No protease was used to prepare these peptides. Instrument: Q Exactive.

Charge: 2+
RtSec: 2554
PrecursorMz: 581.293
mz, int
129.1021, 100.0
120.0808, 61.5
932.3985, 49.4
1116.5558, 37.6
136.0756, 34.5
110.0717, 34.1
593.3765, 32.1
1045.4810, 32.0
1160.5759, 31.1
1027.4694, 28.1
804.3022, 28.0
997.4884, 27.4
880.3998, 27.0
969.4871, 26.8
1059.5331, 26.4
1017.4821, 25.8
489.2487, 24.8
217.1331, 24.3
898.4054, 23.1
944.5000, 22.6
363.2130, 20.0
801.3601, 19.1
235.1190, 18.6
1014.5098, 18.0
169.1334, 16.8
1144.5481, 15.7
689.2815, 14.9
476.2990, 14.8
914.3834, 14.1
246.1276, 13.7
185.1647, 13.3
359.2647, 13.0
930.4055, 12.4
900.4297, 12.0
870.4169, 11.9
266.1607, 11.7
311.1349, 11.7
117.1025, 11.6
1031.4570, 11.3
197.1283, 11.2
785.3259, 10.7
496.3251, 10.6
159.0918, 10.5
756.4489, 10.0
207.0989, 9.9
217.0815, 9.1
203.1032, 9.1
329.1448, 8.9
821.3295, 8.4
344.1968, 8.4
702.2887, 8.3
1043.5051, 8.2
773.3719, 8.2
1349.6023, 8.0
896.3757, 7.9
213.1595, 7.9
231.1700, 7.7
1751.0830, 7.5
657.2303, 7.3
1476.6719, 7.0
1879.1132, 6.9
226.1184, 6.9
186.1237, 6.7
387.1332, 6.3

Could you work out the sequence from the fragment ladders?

The precursor is at m/z 581.293, its charge is 2+, and its neutral mass is 1160.571 Da.

b series, read from the N-terminus, beginning at a proton (1.007):
b 344.1968: +343.1895 = an unread stretch
b 689.2815: +345.0847 = an unread stretch
b 804.3022: +115.0207 = D
b 932.3985: +128.0963 = K
b 1045.4810: +113.0825 = L/I
Beyond the last b ion, up to the whole peptide (MH+, less water): 98.09 = V with the terminal -0.98

What the steps support is <gap 343.1895><gap 345.0847>DKLV-[Amidated]; they leave the rest open. Read L as L or I.

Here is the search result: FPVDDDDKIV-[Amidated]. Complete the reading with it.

343.1895 = FPV (calculated 343.190)
345.0847 = DDD (calculated 345.081)
Total: 1160.571 Da calculated, 1160.571 Da from the precursor.

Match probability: 99%
Matched peaks: 117.1025 y1 +V-[Amidated] | 1014.5098 y9 | 344.1968 b3 +FPV | 689.2815 b6 +DDD | 804.3022 b7 +D | 932.3985 b8 +K | 1045.4810 b9 +I | 801.3601 y7-NH3 | 900.4297 y8-NH3 | 997.4884 y9-NH3 | 914.3834 b8-H2O | 1027.4694 b9-H2O | 217.1331 a2 | 1017.4821 a9 | 120.0808 imm F